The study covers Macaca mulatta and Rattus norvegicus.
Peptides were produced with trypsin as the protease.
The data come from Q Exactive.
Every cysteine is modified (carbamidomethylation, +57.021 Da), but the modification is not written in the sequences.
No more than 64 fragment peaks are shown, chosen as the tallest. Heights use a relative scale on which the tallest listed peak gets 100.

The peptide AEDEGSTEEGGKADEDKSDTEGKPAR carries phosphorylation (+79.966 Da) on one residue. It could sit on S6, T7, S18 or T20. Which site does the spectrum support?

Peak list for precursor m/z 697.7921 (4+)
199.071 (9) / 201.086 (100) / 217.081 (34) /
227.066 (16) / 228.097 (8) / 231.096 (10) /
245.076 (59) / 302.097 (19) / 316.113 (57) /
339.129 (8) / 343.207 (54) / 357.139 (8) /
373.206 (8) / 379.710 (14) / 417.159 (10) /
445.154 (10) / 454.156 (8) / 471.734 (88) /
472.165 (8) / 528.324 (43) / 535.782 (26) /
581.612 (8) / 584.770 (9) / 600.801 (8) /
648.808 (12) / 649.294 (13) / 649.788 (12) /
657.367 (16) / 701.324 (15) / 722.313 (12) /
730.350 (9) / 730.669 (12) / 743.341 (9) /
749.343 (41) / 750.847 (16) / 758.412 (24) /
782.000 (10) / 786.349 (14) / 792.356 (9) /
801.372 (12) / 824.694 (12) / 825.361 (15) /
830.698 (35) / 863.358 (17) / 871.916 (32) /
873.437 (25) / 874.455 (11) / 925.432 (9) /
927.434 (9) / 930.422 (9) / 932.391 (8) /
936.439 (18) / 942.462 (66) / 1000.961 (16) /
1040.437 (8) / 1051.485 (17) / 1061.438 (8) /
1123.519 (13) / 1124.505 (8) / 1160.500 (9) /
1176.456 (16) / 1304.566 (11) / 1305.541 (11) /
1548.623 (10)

The location is S18: AEDEGSTEEGGKADEDKS(+79.97)DTEGKPAR. The modification must be on S18, not on T20, to fit y7(2+) at 379.710, y7 at 758.412 and y8 at 873.437. The evidence from y10(2+) at 584.770 and y9 at 1040.437 fits S18 and not T7. What is seen for y10(2+) at 584.770 and y9 at 1040.437 fits S18 and does not fit S6.

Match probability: 99%
Marked peaks: 201.086 (b2), 471.734 (y9-98(2+)), 942.462 (y9-98), 245.076 (internal-ED), 316.113 (b3), 343.207 (y3), 528.324 (y5), 217.081 (internal-DT), 871.916 (y17-98(2+)), 535.782 (y10-98(2+)), 873.437 (y8), 758.412 (y7), 302.097 (internal-DEG), 936.439 (y18-98(2+)), 863.358 (y24(3+)), 1051.485 (y20-98(2+)), 657.367 (y6), 227.066 (internal-ED-18), 1000.961 (y19-98(2+)), 750.847 (y14-98(2+)), 379.710 (y7(2+)), 445.154 (b4), 782.000 (y22(3+)), 417.159 (a4), 231.096 (internal-TE), 199.071 (internal-DT-18), 584.770 (y10(2+)), 1040.437 (y9)